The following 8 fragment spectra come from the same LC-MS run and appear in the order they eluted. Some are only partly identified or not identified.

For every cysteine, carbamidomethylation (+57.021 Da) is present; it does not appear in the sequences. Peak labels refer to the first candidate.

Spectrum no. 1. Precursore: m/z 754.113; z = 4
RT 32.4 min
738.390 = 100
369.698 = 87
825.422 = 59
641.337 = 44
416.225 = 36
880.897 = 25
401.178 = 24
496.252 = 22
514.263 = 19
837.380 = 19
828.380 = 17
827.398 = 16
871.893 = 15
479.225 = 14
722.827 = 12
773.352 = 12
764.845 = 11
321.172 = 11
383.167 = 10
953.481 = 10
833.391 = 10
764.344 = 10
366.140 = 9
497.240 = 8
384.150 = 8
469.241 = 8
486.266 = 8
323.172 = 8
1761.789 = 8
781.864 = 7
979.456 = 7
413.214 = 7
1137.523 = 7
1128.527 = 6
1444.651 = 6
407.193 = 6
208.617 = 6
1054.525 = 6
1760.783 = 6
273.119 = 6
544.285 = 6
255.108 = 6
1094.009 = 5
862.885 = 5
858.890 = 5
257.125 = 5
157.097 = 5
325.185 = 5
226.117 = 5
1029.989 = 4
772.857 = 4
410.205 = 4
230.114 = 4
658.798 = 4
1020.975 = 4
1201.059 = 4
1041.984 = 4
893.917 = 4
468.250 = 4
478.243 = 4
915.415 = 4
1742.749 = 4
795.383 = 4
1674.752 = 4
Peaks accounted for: no assignments
Call: no peptide assigned
Neutral mass: 3012.423 Da
Some peaks fit a peptide that may have been co-isolated: GSQGAIPPPDKAQHNDSEQTQSPPQPGSR/4 at m/z 753.61, with b3 273.119, b5 401.178, y4 416.225, b6 514.263, y5 544.285, y6 641.337, y7 738.390, y8 825.422, y9 953.481, y10 1054.525

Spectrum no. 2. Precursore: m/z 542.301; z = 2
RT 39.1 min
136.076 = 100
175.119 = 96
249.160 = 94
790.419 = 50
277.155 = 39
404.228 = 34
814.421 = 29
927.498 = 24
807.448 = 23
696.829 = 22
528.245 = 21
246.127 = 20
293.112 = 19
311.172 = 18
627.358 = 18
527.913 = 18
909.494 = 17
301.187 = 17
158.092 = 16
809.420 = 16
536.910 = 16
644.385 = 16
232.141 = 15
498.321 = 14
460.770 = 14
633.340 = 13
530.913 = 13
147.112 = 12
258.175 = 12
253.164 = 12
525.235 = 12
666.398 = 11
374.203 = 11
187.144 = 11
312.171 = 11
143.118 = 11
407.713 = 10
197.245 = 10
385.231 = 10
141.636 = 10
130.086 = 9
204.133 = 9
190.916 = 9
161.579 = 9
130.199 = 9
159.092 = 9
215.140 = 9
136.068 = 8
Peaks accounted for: no assignments
Call: not identified
Neutral mass: 1082.587 Da

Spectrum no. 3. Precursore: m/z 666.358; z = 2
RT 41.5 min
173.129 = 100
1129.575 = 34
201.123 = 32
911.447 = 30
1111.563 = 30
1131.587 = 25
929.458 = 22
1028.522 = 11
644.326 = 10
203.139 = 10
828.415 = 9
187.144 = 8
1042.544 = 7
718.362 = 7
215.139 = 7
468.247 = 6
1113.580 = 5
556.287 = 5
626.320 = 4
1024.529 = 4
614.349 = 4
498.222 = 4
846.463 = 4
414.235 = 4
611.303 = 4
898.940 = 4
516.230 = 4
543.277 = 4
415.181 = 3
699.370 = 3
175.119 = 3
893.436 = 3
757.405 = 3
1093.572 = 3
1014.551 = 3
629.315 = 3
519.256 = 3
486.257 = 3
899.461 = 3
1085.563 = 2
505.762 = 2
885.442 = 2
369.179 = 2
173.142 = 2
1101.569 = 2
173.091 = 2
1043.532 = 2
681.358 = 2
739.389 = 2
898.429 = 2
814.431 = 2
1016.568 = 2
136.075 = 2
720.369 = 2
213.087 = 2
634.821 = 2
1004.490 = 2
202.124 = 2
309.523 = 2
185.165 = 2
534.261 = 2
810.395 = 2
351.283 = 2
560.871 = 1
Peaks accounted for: no assignments
Call: no peptide assigned
Neutral mass: 1330.701 Da

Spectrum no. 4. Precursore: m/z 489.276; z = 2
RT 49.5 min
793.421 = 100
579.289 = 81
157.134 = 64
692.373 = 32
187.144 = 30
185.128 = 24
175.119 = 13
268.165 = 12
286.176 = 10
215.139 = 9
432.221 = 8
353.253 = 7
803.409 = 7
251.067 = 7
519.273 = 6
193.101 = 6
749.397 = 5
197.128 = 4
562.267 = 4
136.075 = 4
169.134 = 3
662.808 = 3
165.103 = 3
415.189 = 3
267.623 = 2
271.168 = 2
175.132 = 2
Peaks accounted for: no assignments
Call: no peptide assigned
Neutral mass: 976.537 Da

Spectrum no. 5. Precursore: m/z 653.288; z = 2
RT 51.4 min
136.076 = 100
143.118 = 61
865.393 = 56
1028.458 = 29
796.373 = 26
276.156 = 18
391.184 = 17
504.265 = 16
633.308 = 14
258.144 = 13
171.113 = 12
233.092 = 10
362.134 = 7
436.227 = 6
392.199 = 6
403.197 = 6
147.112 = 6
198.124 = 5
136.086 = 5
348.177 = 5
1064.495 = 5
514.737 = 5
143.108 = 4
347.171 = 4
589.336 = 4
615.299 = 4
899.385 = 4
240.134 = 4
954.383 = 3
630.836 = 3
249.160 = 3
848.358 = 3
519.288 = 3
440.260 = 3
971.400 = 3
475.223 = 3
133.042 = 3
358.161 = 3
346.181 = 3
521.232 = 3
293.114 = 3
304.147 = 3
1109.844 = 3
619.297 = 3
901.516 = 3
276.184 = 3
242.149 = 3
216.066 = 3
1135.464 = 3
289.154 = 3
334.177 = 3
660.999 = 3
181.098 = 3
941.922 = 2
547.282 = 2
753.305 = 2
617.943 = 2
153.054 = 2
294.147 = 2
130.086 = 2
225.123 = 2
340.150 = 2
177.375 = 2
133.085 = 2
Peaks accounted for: no assignments
Call: no confident match
Neutral mass: 1304.561 Da

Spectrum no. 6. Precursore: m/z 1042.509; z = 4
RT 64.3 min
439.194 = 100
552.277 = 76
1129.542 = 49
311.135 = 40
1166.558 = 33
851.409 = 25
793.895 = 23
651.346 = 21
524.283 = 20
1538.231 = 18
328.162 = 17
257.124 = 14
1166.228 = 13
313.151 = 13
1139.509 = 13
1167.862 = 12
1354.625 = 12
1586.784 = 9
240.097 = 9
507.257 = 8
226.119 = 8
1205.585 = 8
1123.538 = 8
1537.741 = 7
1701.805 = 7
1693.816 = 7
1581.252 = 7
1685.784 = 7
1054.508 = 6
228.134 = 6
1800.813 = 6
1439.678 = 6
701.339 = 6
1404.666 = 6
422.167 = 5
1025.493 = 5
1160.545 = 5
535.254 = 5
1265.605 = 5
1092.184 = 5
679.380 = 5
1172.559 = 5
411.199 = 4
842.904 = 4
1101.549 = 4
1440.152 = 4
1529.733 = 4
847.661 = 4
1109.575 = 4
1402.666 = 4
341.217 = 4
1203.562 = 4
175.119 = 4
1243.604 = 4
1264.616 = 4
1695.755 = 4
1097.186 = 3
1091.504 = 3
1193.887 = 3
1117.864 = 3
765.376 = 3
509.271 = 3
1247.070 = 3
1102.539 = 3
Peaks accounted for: no assignments
Call: unassigned
Neutral mass: 4166.007 Da

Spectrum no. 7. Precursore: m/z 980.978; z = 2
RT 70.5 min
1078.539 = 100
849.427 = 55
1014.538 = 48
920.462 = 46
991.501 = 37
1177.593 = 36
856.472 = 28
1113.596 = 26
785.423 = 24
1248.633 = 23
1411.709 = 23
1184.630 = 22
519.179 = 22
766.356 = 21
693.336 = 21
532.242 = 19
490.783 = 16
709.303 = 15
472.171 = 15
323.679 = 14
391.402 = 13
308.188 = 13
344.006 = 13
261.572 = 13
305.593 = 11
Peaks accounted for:
ion	m/z
b5-H2O	532.242
y6	693.336
y8-CH4SO	785.423
y8	849.427
y9	920.462
y10	991.501
y11-CH4SO	1014.538
y11	1078.539
y12-CH4SO	1113.596
y12	1177.593
y13	1248.633
y14	1411.709
Call: ETAFTYAVSAAGVVNAM[Oxidation]SR (high, 90%)
Chemical formula: C84H133N23O29S
Monoisotopic mass: 1959.9360 Da
Explained intensity: 68%
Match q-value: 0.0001
From protein: Protein Wnt-5a (Wnt5a, P22725)
Species: Mus musculus
Neutral mass: 1959.941 Da

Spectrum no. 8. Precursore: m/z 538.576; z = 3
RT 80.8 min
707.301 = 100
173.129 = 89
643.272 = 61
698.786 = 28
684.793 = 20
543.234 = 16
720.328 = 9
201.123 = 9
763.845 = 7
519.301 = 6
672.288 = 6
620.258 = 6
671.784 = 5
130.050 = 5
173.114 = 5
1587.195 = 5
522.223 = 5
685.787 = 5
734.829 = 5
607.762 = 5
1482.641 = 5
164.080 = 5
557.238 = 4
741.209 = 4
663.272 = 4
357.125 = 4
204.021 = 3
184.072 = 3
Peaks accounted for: no assignments
Call: not identified
Neutral mass: 1612.706 Da

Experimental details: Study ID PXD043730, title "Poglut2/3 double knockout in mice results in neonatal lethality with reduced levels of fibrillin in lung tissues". Material from Mus musculus was analysed. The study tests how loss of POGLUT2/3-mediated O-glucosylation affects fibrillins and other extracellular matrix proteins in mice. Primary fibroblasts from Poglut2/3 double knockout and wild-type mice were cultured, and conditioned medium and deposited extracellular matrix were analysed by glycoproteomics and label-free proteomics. Peptides were produced with trypsin as the protease. The instrument was Q Exactive, and the fragmentation method was HCD.